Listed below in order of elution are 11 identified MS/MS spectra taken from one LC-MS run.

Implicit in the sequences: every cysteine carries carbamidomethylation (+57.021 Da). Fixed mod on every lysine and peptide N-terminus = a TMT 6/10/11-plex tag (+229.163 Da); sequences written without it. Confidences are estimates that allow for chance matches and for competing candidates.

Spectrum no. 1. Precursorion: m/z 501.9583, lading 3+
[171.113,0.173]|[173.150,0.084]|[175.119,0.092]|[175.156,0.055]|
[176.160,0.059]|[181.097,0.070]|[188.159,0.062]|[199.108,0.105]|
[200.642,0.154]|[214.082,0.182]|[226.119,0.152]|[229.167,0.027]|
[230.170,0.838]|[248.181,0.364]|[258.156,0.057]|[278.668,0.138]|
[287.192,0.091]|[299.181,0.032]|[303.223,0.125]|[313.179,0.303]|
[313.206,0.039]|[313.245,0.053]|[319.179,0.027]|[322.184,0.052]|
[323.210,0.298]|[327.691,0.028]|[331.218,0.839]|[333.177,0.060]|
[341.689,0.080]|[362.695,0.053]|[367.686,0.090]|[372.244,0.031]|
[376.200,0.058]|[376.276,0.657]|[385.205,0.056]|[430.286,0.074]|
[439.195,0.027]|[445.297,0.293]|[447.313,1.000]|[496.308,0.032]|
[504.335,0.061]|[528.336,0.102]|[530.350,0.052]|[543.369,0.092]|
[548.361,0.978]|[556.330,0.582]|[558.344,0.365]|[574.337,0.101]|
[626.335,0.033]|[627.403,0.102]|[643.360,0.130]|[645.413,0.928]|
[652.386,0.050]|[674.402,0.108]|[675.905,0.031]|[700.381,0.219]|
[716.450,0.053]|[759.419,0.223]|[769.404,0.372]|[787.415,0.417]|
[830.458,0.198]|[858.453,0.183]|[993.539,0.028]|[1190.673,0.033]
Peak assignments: {"int(PT-CO)": 171.11, "int(PT-H2O)": 181.10, "int(PT)": 199.11, "int(PQ)": 226.12, "cleaved tag": 230.17, "a1": 303.22, "y4²⁺": 323.21, "b1": 331.22, "y1": 376.28, "y2-NH3": 430.29, "y2": 447.31, "a3": 528.34, "y3-H2O": 530.35, "y3": 548.36, "b3": 556.33, "b4-NH3": 626.34, "y4-H2O": 627.40, "b4": 643.36, "y4": 645.41, "b5": 700.38, "y5": 716.45, "a6": 759.42, "b6-H2O": 769.40, "b6": 787.42, "a7": 830.46, "b7": 858.45}
Putative peptide: TPQSGSAPTAK picked at isotope +1 [99%]
Bond coverage: 9 of 10 | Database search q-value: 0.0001 | Species: Homo sapiens | Observed mass: 1502.853 Da (M+1 peak) | Residues the ladder does not order: P2-Q3

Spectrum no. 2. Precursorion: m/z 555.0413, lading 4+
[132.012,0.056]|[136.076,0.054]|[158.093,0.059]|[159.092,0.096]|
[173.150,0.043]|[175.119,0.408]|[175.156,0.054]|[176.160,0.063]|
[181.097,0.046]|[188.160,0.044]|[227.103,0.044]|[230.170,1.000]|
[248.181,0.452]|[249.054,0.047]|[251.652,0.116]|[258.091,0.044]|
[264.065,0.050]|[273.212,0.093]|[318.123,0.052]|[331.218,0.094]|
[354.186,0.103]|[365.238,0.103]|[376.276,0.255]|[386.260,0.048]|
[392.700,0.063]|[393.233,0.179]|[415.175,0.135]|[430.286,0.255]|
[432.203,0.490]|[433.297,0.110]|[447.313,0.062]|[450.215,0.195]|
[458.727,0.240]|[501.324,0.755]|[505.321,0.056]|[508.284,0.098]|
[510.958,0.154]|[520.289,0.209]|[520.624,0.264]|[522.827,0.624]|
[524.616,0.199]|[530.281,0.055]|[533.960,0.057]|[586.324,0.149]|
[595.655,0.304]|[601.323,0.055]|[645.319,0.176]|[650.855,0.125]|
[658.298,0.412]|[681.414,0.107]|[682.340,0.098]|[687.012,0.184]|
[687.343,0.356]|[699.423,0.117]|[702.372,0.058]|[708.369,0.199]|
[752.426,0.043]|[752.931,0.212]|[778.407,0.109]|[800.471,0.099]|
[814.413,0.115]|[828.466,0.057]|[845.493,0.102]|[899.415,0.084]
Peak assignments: {"Imm-Y": 136.08, "y1-NH3": 158.09, "Imm-W": 159.09, "y1": 175.12, "cleaved tag": 230.17, "y2-NH3": 318.12, "a1": 365.24, "b4-NH3²⁺": 392.70, "b1": 393.23, "y3-NH3": 415.18, "y3": 432.20, "b5-NH3²⁺": 450.22, "b5²⁺": 458.73, "y6²⁺": 508.28, "b8³⁺": 520.29, "b8³⁺ isotope": 520.62, "y10³⁺": 524.62, "b10³⁺": 595.66, "y7²⁺": 601.32, "b3": 645.32, "y8²⁺": 650.86, "y5": 658.30, "int(KPEP)": 681.41, "y9²⁺": 708.37, "b5-NH3": 899.42}
Putative peptide: YHDRDVWKPEPCR picked at isotope +1 [99%]
Bond coverage: 9 of 12 | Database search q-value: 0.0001 | Species: Homo sapiens | Observed mass: 2216.136 Da (M+1 peak) | Residues the ladder does not order: H2-D3, P9-E10, P11-C12

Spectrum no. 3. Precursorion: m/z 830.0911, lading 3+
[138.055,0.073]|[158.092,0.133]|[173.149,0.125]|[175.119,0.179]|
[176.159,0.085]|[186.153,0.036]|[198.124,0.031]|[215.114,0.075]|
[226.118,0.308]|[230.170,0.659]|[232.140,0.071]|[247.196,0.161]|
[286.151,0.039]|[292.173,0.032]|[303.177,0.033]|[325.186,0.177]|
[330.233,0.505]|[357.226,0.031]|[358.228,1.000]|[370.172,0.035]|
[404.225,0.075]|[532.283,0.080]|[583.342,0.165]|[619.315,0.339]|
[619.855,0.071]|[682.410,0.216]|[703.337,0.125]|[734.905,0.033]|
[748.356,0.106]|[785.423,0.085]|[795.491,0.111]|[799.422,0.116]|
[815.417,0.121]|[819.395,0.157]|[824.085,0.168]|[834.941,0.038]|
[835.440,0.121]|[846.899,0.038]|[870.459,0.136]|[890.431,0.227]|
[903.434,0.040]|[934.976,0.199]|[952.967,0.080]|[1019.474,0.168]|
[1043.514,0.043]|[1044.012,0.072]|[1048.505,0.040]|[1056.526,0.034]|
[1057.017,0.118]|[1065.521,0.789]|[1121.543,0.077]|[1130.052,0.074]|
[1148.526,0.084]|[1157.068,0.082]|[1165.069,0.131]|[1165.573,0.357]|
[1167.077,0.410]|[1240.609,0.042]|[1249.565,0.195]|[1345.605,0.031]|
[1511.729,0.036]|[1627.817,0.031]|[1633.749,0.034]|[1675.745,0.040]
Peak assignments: {"y1-NH3": 158.09, "y1": 175.12, "int(PQ-CO)": 198.12, "y2-NH3": 215.11, "int(PQ)": 226.12, "cleaved tag": 230.17, "y2": 232.14, "y3-NH3": 286.15, "y3": 303.18, "int(PQV)": 325.19, "a1": 330.23, "b1": 358.23, "y4": 404.23, "y5": 532.28, "b3": 583.34, "y6": 619.32, "b9²⁺": 619.86, "b4": 682.41, "y13²⁺": 703.34, "b11²⁺": 734.91, "y7": 748.36, "b5": 795.49, "b12²⁺": 799.42, "y8": 819.40, "prec-NH3³⁺": 824.09, "b13²⁺": 834.94, "b13²⁺ isotope": 835.44, "y16²⁺": 846.90, "b14²⁺": 870.46, "y9": 890.43, "y17²⁺": 903.43, "b15²⁺": 934.98, "y18²⁺": 952.97, "y10": 1019.47, "y20-H2O²⁺": 1056.53, "y20-NH3²⁺": 1057.02, "y20²⁺": 1065.52, "y11": 1148.53, "y12": 1249.57, "y16-NH3": 1675.75}
Putative peptide: QPQVLGTERTEEAAESQTAGR picked at isotope +1 [99%]
Bond coverage: 17 of 20 | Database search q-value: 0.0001 | Species: Homo sapiens | Observed mass: 2487.251 Da (M+1 peak) | Residues the ladder does not order: P2-Q3, G6-E8

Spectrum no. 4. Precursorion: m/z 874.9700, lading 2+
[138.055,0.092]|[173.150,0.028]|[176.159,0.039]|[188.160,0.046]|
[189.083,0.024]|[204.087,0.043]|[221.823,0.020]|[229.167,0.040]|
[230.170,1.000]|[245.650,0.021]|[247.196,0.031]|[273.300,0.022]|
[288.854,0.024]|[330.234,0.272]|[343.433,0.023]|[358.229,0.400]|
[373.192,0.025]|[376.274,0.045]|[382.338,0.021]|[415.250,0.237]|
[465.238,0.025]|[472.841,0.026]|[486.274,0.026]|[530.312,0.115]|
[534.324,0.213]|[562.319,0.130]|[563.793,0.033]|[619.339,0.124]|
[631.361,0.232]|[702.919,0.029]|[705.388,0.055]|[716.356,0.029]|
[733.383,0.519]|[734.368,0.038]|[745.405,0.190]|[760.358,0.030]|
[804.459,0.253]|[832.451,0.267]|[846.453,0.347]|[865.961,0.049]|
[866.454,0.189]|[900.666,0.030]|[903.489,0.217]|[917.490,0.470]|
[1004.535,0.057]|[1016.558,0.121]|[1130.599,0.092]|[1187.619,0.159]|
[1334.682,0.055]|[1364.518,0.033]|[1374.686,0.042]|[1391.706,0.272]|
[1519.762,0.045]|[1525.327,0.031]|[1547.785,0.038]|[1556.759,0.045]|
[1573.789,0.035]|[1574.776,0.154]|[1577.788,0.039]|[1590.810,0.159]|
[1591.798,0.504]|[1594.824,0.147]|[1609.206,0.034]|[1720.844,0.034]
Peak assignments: {"cleaved tag": 230.17, "a1": 330.23, "b1": 358.23, "y1": 376.27, "b2": 415.25, "y3": 530.31, "a3": 534.32, "b3": 562.32, "b4": 619.34, "y4": 631.36, "a5": 705.39, "b5-NH3": 716.36, "b5": 733.38, "y5": 745.41, "a6": 804.46, "b6": 832.45, "y6": 846.45, "prec-H2O²⁺": 865.96, "prec-NH3²⁺": 866.45, "b7": 903.49, "y7": 917.49, "b8": 1004.54, "y8": 1016.56, "y9": 1130.60, "y10": 1187.62, "y11": 1334.68, "y12-NH3": 1374.69, "y12": 1391.71}
Putative peptide: QGFGNVATNTD(-h2o)GK [85%]
Bond coverage: 11 of 12 | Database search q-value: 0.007 | Species: Homo sapiens | Observed mass: 1747.925 Da | Residues the ladder does not order: D11-G12

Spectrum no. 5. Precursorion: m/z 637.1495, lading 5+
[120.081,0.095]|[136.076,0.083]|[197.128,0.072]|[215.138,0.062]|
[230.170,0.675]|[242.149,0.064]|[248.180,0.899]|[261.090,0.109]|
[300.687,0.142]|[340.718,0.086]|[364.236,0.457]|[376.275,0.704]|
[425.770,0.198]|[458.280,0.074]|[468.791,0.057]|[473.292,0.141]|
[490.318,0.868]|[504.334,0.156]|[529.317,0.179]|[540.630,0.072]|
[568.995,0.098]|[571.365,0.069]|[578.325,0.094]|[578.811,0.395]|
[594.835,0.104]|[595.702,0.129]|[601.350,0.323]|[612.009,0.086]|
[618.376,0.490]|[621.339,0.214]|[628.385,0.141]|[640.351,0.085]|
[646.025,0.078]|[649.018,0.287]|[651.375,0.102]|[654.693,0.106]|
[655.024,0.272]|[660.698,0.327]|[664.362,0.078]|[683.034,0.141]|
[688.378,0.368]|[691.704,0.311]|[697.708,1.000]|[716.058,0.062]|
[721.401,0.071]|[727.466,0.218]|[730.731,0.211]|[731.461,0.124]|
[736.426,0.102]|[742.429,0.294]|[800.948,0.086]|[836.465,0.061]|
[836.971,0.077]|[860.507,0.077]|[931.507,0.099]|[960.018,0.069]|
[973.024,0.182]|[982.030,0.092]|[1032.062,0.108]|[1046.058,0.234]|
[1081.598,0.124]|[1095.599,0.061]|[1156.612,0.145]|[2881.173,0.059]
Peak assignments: {"cleaved tag": 230.17, "int(LQ)": 242.15, "int(ME)": 261.09, "b4²⁺": 364.24, "y1": 376.28, "y2-NH3": 473.29, "y2": 490.32, "b12³⁺": 540.63, "b13³⁺": 578.33, "b8²⁺": 578.81, "y3-NH3": 601.35, "y3": 618.38, "b14³⁺": 621.34, "b15³⁺": 655.02, "b16³⁺": 697.71, "b4": 727.47, "b17³⁺": 730.73, "y4": 731.46, "y5": 860.51, "b14²⁺": 931.51, "b15-H2O²⁺": 973.02, "b15²⁺": 982.03, "b16²⁺": 1046.06, "b17²⁺": 1095.60, "b8": 1156.61}
Putative peptide: RLLDQGEDLRHGLETQVMELQNK picked at isotope +1 [99%]
Bond coverage: 13 of 22 | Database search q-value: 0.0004 | Species: Homo sapiens | Observed mass: 3180.711 Da (M+1 peak) | Residues the ladder does not order: R1-D4, Q5-D8, L9-G12

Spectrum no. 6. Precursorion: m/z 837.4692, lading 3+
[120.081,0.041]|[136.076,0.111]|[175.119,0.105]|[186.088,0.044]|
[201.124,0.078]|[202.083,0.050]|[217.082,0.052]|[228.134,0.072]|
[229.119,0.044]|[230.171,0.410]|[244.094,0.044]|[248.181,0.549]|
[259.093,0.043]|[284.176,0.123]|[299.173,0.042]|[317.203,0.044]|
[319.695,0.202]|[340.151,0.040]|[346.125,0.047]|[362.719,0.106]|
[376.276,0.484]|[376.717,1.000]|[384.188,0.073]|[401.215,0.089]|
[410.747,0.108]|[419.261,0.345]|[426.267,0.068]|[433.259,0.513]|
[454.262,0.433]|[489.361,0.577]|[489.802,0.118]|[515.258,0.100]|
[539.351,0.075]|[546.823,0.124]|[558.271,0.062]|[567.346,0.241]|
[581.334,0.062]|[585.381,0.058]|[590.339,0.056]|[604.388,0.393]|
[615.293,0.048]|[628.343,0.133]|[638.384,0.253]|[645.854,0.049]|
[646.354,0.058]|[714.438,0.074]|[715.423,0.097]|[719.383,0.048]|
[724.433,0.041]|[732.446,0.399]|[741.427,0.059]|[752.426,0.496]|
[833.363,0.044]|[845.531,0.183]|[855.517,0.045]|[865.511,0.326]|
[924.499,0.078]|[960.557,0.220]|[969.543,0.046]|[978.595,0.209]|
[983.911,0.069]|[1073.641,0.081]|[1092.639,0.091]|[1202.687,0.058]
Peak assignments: {"int(AN)": 186.09, "int(LD-CO)": 201.12, "int(NS)": 202.08, "int(SE)": 217.08, "int(NI)": 228.13, "int(LD)": 229.12, "cleaved tag": 230.17, "int(QD)": 244.09, "int(EE)": 259.09, "b3²⁺": 284.18, "int(IAN)": 299.17, "b1": 317.20, "b4²⁺": 319.70, "int(SEE)": 346.13, "y1": 376.28, "b5²⁺": 376.72, "a2": 426.27, "b6²⁺": 433.26, "b2": 454.26, "y2": 489.36, "b7²⁺": 489.80, "a3": 539.35, "b8²⁺": 546.82, "b3": 567.35, "b9-H2O²⁺": 581.33, "b9²⁺": 590.34, "y3": 604.39, "b4": 638.38, "b10-H2O²⁺": 645.85, "b10-H2O²⁺ isotope": 646.35, "y4-H2O": 714.44, "y4-NH3": 715.42, "b11²⁺": 719.38, "a5": 724.43, "y4": 732.45, "b5": 752.43, "y5": 845.53, "b6": 865.51, "y6": 960.56, "b7": 978.60, "y7": 1073.64, "b8": 1092.64, "y8": 1202.69}
Putative peptide: SHIANILNSEELDIQDLK [99%]
Bond coverage: 17 of 17 | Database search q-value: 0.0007 | Species: Homo sapiens | Observed mass: 2509.386 Da | Residues the ladder does not order: none

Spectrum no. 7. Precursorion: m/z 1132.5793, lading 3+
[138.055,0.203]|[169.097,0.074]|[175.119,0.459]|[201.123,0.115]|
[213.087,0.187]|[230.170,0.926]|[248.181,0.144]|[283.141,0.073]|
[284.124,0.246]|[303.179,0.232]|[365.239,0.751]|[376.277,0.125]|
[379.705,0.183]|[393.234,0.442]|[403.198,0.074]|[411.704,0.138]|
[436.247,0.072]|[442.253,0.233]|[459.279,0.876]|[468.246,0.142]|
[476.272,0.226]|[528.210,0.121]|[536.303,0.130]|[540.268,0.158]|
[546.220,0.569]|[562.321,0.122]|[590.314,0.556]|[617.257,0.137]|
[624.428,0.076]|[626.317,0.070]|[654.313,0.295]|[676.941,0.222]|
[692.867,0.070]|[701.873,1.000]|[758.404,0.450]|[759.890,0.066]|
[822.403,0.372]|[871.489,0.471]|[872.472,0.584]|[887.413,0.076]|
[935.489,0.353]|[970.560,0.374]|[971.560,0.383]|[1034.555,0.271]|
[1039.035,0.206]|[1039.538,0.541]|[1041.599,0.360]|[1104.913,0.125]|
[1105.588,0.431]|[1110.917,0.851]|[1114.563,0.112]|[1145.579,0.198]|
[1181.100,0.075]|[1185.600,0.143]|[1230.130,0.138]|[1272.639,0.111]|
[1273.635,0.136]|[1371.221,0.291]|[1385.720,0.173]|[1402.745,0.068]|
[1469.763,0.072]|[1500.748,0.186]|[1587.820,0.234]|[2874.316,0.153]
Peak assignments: {"int(PA)": 169.10, "y1": 175.12, "int(LS)": 201.12, "int(PD)": 213.09, "cleaved tag": 230.17, "int(NPA)": 283.14, "int(APD)": 284.12, "a1": 365.24, "b1": 393.23, "y3-NH3": 442.25, "y3": 459.28, "b2-CH4SO": 476.27, "b2": 540.27, "int(PDAFD)": 546.22, "b3-CH4SO": 590.31, "a3": 626.32, "b3": 654.31, "y13-H2O²⁺": 692.87, "y13²⁺": 701.87, "b5-CH4SO": 758.40, "b5": 822.40, "b6-CH4SO": 871.49, "y16²⁺": 872.47, "b6": 935.49, "b7-CH4SO": 970.56, "b7-CH4SO isotope": 971.56, "b7": 1034.56, "y19²⁺": 1039.04, "y19²⁺ isotope": 1039.54, "b8-CH4SO": 1041.60, "b8": 1105.59, "y10-NH3": 1114.56, "y23²⁺": 1230.13, "y12-NH3": 1272.64, "y12-NH3 isotope": 1273.64, "y13-NH3": 1385.72, "y13": 1402.75, "y14-NH3": 1500.75}
Putative peptide: YM(ox)NPAIVAPDAFDIIDLSAGGQLTTDQRR picked at isotope +2 [90%]
Bond coverage: 12 of 28 | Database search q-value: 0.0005 | Species: Homo sapiens | Observed mass: 3394.716 Da (M+2 peak) | Residues the ladder does not order: P4-A5, P9-D10, A11-D13, I14-D16, L17-D26, Q27-R28

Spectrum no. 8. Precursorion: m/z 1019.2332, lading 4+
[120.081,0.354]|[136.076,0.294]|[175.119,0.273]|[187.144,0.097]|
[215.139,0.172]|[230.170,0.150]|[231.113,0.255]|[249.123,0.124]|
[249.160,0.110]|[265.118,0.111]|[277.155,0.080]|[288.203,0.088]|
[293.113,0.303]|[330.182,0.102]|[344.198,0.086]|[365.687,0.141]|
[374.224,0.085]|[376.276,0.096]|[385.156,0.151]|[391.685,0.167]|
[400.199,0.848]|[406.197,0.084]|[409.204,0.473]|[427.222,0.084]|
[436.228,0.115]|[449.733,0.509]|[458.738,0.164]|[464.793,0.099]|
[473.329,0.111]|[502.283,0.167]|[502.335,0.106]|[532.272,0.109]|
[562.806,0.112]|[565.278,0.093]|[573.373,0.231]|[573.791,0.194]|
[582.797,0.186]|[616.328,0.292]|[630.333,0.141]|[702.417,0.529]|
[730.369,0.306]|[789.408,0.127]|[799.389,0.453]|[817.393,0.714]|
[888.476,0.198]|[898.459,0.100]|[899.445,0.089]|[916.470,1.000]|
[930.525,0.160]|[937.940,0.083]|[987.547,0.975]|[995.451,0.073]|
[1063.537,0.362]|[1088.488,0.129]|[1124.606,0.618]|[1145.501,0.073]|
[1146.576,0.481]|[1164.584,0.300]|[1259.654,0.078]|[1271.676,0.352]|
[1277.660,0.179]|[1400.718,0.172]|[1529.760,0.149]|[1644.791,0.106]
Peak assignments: {"Imm-F": 120.08, "Imm-Y": 136.08, "y1": 175.12, "int(TL-CO)": 187.14, "int(TL)": 215.14, "cleaved tag": 230.17, "int(FT-H2O)": 231.11, "int(FT)": 249.12, "int(LY-CO)": 249.16, "int(YE-CO)": 265.12, "int(LY)": 277.16, "y2": 288.20, "int(YE)": 293.11, "b2": 374.22, "int(LYE)": 406.20, "b3": 502.28, "y4": 502.34, "y10²⁺": 562.81, "y5": 573.37, "b4": 616.33, "y6": 702.42, "b5": 730.37, "a6": 789.41, "b6-H2O": 799.39, "b6": 817.39, "a7": 888.48, "b7-H2O": 898.46, "b7-NH3": 899.45, "b7": 916.47, "y8": 930.53, "y16²⁺": 937.94, "y9": 987.55, "y17²⁺": 995.45, "b8": 1063.54, "y19²⁺": 1088.49, "y10": 1124.61, "y20²⁺": 1145.50, "b9-H2O": 1146.58, "b9": 1164.58, "b10-H2O": 1259.65, "y11": 1271.68, "b10": 1277.66, "y12": 1400.72, "y13": 1529.76, "y14": 1644.79}
Putative peptide: SGQNNSVFTLYELTNGEDTEDEEFHGLDEATLLR picked at isotope +1 [90%] / SGQNNSVFTLYELTN(deam)GEDTEDEEFHGLDEATLLR [10%]
Bond coverage: 25 of 33 | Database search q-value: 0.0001 | Species: Homo sapiens | Observed mass: 4072.904 Da (M+1 peak) | Residues the ladder does not order: S1-G2, Y11-T14, G16-E17, T19-E20, L27-D28, T31-L32

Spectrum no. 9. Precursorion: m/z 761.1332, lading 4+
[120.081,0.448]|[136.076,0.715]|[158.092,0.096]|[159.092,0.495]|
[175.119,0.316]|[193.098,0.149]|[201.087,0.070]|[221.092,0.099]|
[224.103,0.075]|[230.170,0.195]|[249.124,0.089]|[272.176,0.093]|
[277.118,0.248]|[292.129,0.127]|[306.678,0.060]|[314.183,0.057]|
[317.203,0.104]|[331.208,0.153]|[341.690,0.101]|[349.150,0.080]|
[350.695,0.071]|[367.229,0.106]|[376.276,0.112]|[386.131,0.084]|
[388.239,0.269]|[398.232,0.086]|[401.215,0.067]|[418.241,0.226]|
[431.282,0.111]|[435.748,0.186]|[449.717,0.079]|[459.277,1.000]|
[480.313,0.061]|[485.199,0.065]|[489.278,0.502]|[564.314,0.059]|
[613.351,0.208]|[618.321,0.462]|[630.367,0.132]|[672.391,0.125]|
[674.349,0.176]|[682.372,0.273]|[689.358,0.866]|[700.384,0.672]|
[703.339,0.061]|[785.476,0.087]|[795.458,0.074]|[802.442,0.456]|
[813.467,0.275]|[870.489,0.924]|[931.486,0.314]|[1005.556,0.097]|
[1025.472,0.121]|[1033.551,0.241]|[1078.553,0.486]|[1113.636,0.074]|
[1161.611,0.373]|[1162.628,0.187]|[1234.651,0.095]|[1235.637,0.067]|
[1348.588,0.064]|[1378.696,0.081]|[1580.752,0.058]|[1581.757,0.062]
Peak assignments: {"Imm-F": 120.08, "Imm-Y": 136.08, "y1-NH3": 158.09, "Imm-W": 159.09, "y1": 175.12, "int(GY-CO)": 193.10, "int(AE)": 201.09, "int(GY)": 221.09, "cleaved tag": 230.17, "int(FE-CO)": 249.12, "int(FE)": 277.12, "int(YQ)": 292.13, "y3-NH3": 314.18, "b1": 317.20, "y3": 331.21, "int(GYQ)": 349.15, "b2": 388.24, "y4-NH3": 401.22, "y4": 418.24, "a3": 431.28, "b3": 459.28, "y5": 489.28, "b5": 613.35, "y6": 618.32, "a6": 672.39, "b6-H2O": 682.37, "y7": 689.36, "b6": 700.38, "a7": 785.48, "b7-H2O": 795.46, "y8": 802.44, "b7": 813.47, "b8": 870.49, "y9": 931.49, "a9": 1005.56, "b9": 1033.55, "y10": 1078.55, "b10": 1161.61, "y12": 1234.65, "y14": 1378.70, "y16": 1580.75, "y16 isotope": 1581.76}
Putative peptide: SAAPGSLGYQWLSDGSGVFEIAEASGVR picked at isotope +1 [99%]
Bond coverage: 21 of 27 | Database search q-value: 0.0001 | Species: Homo sapiens | Observed mass: 3040.504 Da (M+1 peak) | Residues the ladder does not order: P4-G5, W11-L12, S13-D14, G15-S16, G17-V18, G26-V27

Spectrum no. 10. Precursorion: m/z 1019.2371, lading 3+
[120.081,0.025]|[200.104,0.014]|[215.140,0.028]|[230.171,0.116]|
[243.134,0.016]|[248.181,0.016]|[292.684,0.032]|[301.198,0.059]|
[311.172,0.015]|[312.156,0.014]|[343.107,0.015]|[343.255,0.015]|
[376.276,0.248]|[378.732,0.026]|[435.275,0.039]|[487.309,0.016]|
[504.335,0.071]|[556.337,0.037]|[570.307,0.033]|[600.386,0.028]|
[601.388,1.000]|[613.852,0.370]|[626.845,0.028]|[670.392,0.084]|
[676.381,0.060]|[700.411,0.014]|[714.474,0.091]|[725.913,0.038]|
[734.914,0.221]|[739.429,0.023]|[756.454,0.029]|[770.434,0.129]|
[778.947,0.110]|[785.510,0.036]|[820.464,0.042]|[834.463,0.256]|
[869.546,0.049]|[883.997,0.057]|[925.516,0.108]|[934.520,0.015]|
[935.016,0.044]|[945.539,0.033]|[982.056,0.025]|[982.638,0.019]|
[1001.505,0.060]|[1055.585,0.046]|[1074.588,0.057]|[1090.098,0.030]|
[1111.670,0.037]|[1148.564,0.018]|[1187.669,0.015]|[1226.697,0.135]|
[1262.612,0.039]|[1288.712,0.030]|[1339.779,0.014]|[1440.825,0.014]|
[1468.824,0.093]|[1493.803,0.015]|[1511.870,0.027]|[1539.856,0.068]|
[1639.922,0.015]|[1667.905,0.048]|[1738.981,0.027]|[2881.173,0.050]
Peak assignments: {"int(AQ)": 200.10, "int(TL)": 215.14, "cleaved tag": 230.17, "int(EI)": 243.13, "y3-NH3²⁺": 292.68, "y3²⁺": 301.20, "y1": 376.28, "b4²⁺": 378.73, "b5²⁺": 435.28, "y2-NH3": 487.31, "y2": 504.34, "b7²⁺": 556.34, "y3": 601.39, "b8²⁺": 613.85, "b9²⁺": 670.39, "y4": 714.47, "b10-H2O²⁺": 725.91, "b10²⁺": 734.91, "b4-NH3": 739.43, "b4": 756.45, "b11²⁺": 770.43, "y5": 785.51, "b12²⁺": 834.46, "b5": 869.55, "b13²⁺": 884.00, "b14-H2O²⁺": 925.52, "b14²⁺": 934.52, "b14²⁺ isotope": 935.02, "y6": 945.54, "b15-H2O²⁺": 982.06, "b16²⁺": 1055.59, "y7": 1074.59, "b7": 1111.67, "y8": 1187.67, "b8": 1226.70, "y9": 1288.71, "b9": 1339.78, "a10": 1440.83, "b10": 1468.82, "a11": 1511.87, "b11": 1539.86, "a12": 1639.92, "b12": 1667.91}
Putative peptide: RIQEIIEDLEAQVTLECAIPQK picked at isotope +1 [99%]
Bond coverage: 17 of 21 | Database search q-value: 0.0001 | Species: Homo sapiens | Observed mass: 3054.689 Da (M+1 peak) | Residues the ladder does not order: R1-E4, I6-E7

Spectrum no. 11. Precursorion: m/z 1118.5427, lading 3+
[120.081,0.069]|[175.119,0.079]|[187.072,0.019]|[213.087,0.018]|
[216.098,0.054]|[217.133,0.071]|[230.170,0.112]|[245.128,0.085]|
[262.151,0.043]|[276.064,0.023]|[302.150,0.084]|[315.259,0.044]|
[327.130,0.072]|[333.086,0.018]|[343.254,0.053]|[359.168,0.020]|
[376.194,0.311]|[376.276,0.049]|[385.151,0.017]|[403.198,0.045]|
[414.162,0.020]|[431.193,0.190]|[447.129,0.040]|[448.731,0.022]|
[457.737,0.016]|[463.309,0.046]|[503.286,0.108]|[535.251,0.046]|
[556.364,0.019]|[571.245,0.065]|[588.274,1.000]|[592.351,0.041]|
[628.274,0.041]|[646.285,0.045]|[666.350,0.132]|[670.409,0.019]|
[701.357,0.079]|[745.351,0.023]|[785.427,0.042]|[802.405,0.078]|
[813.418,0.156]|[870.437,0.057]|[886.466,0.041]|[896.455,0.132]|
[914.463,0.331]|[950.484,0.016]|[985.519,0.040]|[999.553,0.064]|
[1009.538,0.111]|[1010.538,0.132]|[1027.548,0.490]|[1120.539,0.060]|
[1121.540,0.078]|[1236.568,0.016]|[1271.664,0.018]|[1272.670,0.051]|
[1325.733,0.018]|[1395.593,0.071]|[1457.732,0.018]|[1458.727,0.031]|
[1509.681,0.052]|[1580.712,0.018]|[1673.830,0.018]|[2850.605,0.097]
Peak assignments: {"Imm-F": 120.08, "y1": 175.12, "int(GE)": 187.07, "int(PD)": 213.09, "int(SQ)": 216.10, "int(PF-CO)": 217.13, "cleaved tag": 230.17, "int(PF)": 245.13, "y2": 262.15, "int(CD)": 276.06, "int(PFG)": 302.15, "a1": 315.26, "int(PDN)": 327.13, "int(CDG)": 333.09, "b1": 343.25, "y3-NH3": 359.17, "y3": 376.19, "int(PDNS)": 414.16, "int(PFGE)": 431.19, "int(CDGN)": 447.13, "b2": 503.29, "y5-NH3": 571.25, "y5": 588.27, "int(PFGESQ)": 646.29, "b3": 666.35, "y6": 701.36, "a4": 785.43, "y7": 802.41, "b4": 813.42, "a5": 886.47, "b5-H2O": 896.46, "b5": 914.46, "a6": 999.55, "b6-H2O": 1009.54, "b6-H2O isotope": 1010.54, "b6": 1027.55, "y10": 1120.54, "y10 isotope": 1121.54, "b8": 1271.66, "b8 isotope": 1272.67, "y12": 1395.59, "b10": 1457.73, "b10 isotope": 1458.73}
Putative peptide: LCYFTLPFGESQVAICDGNFTIPDNSR picked at isotope +3 [95%]
Bond coverage: 16 of 26 | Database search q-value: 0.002 | Species: Homo sapiens | Observed mass: 3352.606 Da (M+3 peak) | Residues the ladder does not order: P7-F8, G9-E10, S11-I15, C16-D17, G18-F20, P23-D24

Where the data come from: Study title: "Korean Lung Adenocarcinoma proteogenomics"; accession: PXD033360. Sampled organism(s): Homo sapiens. Experimental condition: material: lung tissue; clinical group: never-smoker lung adenocarcinoma without EGFR or ALK alteration; extract: tryptic peptides, high-pH reversed-phase fraction, global proteome; fraction: 18. Proteins were subjected to digestion with trypsin. The measurements used Q Exactive as the mass spectrometer and HCD for fragmentation.